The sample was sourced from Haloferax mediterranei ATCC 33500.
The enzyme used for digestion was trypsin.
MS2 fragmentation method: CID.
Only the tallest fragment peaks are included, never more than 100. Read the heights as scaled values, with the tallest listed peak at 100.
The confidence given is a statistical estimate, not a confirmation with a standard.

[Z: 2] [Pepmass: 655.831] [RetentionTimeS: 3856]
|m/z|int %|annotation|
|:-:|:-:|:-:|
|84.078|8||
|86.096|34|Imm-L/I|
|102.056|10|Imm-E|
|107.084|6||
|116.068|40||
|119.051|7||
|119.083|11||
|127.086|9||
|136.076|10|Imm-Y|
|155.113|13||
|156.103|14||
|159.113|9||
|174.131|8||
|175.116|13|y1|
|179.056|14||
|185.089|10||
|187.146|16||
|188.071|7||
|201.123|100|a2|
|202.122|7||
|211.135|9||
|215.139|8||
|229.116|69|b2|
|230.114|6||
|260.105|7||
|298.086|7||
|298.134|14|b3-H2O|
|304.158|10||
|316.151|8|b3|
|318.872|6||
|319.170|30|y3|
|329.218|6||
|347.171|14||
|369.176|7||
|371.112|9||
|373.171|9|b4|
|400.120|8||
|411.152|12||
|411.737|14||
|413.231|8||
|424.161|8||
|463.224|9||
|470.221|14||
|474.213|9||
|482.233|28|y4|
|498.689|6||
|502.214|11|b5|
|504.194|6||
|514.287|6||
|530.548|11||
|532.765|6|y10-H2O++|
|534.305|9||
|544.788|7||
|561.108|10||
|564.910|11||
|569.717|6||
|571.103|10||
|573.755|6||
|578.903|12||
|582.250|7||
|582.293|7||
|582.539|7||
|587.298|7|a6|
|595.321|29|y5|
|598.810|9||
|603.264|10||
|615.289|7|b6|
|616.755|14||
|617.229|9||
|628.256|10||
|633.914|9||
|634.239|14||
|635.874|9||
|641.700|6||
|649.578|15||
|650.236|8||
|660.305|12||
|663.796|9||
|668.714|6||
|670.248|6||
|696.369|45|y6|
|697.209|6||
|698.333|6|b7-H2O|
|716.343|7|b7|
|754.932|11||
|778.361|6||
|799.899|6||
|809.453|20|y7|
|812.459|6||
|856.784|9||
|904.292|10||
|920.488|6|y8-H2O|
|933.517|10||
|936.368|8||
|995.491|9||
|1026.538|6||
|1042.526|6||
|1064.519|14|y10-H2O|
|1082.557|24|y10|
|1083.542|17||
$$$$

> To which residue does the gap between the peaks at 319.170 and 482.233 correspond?
The spacing of 163.063 matches tyrosine (Y), whose residue mass is 163.063.

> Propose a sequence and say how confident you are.
1) DLSGELTLYSGR | 99%